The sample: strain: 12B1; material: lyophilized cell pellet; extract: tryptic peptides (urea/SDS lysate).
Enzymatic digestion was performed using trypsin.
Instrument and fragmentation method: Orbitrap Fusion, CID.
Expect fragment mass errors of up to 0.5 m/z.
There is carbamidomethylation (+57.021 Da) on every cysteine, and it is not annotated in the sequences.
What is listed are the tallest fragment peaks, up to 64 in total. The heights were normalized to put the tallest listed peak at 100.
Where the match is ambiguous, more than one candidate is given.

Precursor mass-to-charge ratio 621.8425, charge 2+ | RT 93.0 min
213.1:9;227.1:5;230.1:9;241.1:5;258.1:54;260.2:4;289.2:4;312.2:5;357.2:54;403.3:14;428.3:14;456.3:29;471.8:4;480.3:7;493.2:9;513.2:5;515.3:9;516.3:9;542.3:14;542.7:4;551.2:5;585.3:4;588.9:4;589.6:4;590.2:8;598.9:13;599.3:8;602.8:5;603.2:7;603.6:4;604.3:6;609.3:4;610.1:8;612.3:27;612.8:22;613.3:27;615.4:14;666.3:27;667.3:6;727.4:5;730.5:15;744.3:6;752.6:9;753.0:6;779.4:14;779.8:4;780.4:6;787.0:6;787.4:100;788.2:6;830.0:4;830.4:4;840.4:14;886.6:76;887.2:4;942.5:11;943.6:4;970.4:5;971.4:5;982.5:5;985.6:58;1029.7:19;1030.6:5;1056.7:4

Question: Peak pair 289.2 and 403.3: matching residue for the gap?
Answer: The two peaks differ by 114.1; this matches asparagine (N), residue mass 114.0.

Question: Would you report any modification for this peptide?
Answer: The answer is no.

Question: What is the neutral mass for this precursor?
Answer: The neutral mass is 1241.670 Da, from (m/z − 1.00728) × 2.

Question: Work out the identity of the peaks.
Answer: {"289.2": "y3", "403.3": "y4", "615.4": "y6", "730.5": "y7", "787.4": "y8", "886.6": "y9", "985.6": "y10", "493.2": "y10(2+)", "1056.7": "y11", "258.1": "b2", "357.2": "b3", "456.3": "b4", "727.4": "b7", "840.4": "b8", "230.1": "a2", "428.3": "a4", "612.8": "parent-H2O(2+)"}

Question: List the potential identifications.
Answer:
  WAVVGDVLNAAK	99%